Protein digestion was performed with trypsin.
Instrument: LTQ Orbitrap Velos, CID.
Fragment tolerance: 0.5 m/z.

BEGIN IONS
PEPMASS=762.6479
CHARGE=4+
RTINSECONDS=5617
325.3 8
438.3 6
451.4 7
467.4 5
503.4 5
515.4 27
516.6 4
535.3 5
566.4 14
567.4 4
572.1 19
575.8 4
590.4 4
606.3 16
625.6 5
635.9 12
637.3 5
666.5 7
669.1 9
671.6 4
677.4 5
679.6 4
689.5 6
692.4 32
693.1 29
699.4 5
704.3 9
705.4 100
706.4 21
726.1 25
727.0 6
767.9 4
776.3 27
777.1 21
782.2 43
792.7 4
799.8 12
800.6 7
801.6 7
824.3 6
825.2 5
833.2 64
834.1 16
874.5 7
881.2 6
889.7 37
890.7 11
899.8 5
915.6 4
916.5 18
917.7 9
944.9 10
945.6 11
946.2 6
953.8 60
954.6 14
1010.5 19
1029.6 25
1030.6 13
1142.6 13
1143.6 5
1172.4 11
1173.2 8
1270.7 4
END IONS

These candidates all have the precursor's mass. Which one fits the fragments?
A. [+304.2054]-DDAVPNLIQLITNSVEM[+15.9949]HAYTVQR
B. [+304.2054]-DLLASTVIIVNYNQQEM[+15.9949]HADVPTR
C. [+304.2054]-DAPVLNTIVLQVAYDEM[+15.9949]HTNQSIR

Which one? A, [+304.2054]-DDAVPNLIQLITNSVEM[+15.9949]HAYTVQR. Tally of matched b and y ions: 22 for A, 3 for B and 4 for C.

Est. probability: 99%
Fragment ions: y(4)+ (503.4), b(7)++ (515.4), b(2)+ (535.3), b(8)++ (572.1), y(9)++ (575.8), b(3)+ (606.3), y(10)++ (625.6), y(5)+ (666.5), y(11)++ (669.1), a(4)+ (677.4), b(10)++ (692.4), b(4)+ (705.4), b(4)+ isotope (706.4), y(12)++ (726.1), y(20)+++ (782.2), b(12)++ (799.8), y(14)++ (833.2), y(7)+ (874.5), y(15)++ (889.7), b(6)+ (916.5), b(6)+ isotope (917.7), y(16)++ (953.8), y(17)++ (1010.5), b(7)+ (1029.6), b(7)+ isotope (1030.6), b(8)+ (1142.6), b(8)+ isotope (1143.6), y(20)++ (1172.4), b(9)+ (1270.7)